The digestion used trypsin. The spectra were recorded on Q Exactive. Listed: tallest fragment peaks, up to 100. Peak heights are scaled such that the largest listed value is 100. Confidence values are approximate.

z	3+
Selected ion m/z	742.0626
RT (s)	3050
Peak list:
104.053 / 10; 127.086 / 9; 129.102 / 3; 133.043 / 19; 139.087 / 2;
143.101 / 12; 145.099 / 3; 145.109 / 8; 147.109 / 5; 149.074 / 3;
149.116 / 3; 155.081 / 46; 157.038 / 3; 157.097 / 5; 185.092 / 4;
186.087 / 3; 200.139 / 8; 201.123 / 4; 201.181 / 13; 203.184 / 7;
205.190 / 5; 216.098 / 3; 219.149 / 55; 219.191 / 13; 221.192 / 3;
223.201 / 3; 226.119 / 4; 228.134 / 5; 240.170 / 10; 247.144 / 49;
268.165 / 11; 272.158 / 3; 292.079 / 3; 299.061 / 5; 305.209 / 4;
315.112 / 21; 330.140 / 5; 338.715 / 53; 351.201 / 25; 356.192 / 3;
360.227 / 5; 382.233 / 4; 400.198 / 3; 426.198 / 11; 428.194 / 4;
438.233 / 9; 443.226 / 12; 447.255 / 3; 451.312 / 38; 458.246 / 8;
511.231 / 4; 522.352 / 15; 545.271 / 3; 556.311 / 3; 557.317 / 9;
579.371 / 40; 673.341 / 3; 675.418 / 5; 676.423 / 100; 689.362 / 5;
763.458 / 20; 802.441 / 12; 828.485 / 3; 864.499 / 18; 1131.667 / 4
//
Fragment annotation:
* 676.423 = y4
* 219.149 = a2
* 338.715 = y4 2+
* 247.144 = b2
* 155.081 = PG internal
* 579.371 = y3
* 451.312 = y1
* 315.112 = C(cam)PG internal
* 763.458 = y5
* 133.043 = imm C(cam)
* 864.499 = y6
* 522.352 = y2
* 802.441 = b8
* 268.165 = PGL internal
* 104.053 = imm M
* 127.086 = PG-CO internal
* 557.317 = b6-H2O
* 200.139 = NI-CO internal
* 330.140 = SGAN internal
* 157.097 = SP-CO internal
* 228.134 = NI internal
* 360.227 = b3
* 689.362 = b7
* 305.209 = tag ion
* 382.233 = y5 2+
* 201.123 = LS internal
* 185.092 = SP internal
* 1131.667 = y9
* 226.119 = PGA internal
* 428.194 = C(cam)PGL internal
* 216.098 = SGA internal
* 356.192 = GANI internal
* 292.079 = MC(cam) internal
* 447.255 = b4
* 272.158 = GLT internal
* 186.087 = AN internal
Proposed sequence: FVLSGANIMC(cam)PGLTSPGAK(itraq8), 99%
Modified residues: carbamidomethylation on C10 and an iTRAQ 8-plex tag on K19
Elemental formula: C91[13C]7H162N25[15N]O28S2
Precursor mass error: -1.7 ppm
Cleavages seen: 12 of 18
Measured neutral mass: 2223.166 Da
Residues the ladder does not order: F1-V2, G5-N7, M9-C10, P11-L13